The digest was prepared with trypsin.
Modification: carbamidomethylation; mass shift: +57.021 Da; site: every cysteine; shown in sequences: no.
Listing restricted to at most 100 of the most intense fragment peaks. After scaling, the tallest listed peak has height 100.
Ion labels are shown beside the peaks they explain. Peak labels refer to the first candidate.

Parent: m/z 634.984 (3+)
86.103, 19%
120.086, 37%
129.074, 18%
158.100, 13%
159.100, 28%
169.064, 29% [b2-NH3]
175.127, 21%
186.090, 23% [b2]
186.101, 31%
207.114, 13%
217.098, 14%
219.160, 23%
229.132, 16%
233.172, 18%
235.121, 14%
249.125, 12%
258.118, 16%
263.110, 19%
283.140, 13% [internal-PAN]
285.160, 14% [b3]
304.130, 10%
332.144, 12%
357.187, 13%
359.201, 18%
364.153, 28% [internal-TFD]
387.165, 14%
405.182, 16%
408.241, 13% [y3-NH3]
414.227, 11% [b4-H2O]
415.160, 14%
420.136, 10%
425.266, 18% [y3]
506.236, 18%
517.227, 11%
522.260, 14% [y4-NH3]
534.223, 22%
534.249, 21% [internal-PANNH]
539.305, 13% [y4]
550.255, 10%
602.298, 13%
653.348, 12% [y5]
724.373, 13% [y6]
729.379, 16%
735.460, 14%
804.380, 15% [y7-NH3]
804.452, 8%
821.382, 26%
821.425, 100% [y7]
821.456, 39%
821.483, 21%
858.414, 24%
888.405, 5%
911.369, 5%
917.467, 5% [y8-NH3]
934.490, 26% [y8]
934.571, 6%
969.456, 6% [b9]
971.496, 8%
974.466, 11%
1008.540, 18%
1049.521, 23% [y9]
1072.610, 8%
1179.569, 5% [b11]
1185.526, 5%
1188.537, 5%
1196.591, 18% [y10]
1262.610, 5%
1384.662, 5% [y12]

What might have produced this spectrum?
GQVFSSTFDLPANNHIR
Certainty: 99%
Close rivals: -

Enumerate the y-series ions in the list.
y3, y4, y5, y6, y7, y8, y9, y10 and y12.